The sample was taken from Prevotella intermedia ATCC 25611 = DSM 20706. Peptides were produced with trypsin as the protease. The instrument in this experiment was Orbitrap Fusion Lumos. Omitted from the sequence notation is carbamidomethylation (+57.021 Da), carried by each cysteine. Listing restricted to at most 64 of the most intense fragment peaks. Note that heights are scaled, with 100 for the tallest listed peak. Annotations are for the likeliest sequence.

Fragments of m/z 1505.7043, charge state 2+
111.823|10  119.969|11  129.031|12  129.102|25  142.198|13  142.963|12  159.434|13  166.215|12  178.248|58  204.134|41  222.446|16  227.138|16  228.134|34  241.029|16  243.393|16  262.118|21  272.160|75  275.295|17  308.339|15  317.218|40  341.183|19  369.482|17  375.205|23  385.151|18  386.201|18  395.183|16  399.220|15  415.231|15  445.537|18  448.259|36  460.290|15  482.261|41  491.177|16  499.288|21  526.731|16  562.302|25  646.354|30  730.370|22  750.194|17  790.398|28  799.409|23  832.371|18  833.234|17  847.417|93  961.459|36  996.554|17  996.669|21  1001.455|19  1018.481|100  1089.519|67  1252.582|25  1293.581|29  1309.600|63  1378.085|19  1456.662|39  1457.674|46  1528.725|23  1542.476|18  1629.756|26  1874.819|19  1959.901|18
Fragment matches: 204.134 (y(2)+ +GK); 317.218 (y(3)+ +I); 448.259 (y(4)+ +M); 562.302 (y(5)+ +N); 790.398 (y(7)+ +PM); 847.417 (y(8)+ +G); 961.459 (y(9)+ +N); 1018.481 (y(10)+ +G); 1089.519 (y(11)+ +A); 1252.582 (y(12)+ +Y); 1309.600 (y(13)+ +G); 1456.662 (y(14)+ +F); 272.160 (b(3)+ +TGI); 499.288 (b(5)+ +IN); 646.354 (b(6)+ +F); 129.102 (y(1)-H2O+); 1001.455 (y(10)-NH3+); 482.261 (b(5)-NH3+); 730.370 (b(7)-NH3+); 228.134 (internal IN); 262.118 (internal NF); 375.205 (internal INF); 1457.674 (y(14)+ isotope)
Match: TGIINFTSFASNETAFGYAGNGPMNMIGK
Match confidence: 0.99
Other candidates: n/a
Modifications: none; Elemental formula: C133H200N34O42S2; Theoretical neutral mass: 3009.4001 Da; Backbone bonds with an ion: 15 of 28; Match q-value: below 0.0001; Species: Prevotella intermedia; Precursor neutral mass: 3009.394 Da; Residues whose order the peaks leave open: T1-I3, I4-N5, T7-A15, P23-M24, G28-K29